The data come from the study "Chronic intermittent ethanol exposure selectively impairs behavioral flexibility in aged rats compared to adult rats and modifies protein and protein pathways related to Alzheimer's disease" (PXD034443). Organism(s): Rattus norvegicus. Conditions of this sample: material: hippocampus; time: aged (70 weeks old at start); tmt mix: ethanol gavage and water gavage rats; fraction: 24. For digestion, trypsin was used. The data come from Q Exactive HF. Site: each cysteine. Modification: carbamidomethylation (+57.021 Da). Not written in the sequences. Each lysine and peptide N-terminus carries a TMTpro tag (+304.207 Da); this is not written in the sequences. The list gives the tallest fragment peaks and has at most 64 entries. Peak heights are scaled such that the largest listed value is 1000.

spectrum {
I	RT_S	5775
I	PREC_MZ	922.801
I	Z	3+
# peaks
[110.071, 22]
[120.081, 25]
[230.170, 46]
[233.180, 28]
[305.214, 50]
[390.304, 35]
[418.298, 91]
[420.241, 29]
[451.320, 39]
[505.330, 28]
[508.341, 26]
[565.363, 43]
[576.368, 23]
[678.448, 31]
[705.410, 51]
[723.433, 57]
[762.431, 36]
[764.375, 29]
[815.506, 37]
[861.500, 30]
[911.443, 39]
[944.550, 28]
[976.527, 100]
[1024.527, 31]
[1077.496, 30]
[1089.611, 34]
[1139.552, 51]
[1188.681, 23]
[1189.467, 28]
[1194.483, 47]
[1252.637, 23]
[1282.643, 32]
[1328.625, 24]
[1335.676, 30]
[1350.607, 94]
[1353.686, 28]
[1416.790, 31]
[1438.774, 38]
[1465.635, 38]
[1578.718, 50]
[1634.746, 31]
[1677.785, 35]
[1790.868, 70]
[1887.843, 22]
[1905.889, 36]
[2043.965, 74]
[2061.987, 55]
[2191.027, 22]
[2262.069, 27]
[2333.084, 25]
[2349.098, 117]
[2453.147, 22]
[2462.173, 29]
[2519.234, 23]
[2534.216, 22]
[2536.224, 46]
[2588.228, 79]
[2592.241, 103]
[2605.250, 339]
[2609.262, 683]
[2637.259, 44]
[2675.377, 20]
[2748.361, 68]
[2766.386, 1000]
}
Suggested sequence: ISAEGVDIVLDCLCGDNTGK + a sodium ion in place of a proton (+21.982 Da) (site open)
Confidence: probable
Measured neutral mass: 2765.381 Da
Marked peaks:
ion	m/z
precursor	2766.39
y19	2349.10
b7	976.53
b1	418.30
b16	2043.97
y13	1790.87
y4	723.43
y16	2061.99
b4	705.41
intact tag	305.21
y11	1578.72
y1	451.32
y10	1465.64
b11	1438.77
b5	762.43
y14	1905.89
a1	390.30
y12	1677.79
b8	1089.61
b6	861.50
b2	505.33
y18	2262.07
y2	508.34
y9	1328.63
b9	1188.68
b3	576.37
y17	2191.03